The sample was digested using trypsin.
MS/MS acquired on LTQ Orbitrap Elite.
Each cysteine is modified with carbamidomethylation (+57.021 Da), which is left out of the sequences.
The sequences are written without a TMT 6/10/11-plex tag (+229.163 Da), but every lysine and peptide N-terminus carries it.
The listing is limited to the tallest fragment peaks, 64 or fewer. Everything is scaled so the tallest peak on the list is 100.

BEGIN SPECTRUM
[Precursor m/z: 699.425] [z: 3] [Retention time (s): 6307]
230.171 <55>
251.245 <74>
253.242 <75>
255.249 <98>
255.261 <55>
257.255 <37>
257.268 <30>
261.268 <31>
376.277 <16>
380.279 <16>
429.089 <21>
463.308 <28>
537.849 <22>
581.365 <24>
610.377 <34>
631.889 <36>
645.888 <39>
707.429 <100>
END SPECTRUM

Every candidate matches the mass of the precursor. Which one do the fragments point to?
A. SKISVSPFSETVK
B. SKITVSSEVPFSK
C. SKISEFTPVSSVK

Option B, SKITVSSEVPFSK.

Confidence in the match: 0.99
Interpreted peaks: 230.171 [whole tag] | 376.277 [y1] | 463.308 [y2] | 537.849 [b6++] | 581.365 [b7++] | 610.377 [y3] | 645.888 [b8++] | 707.429 [y4]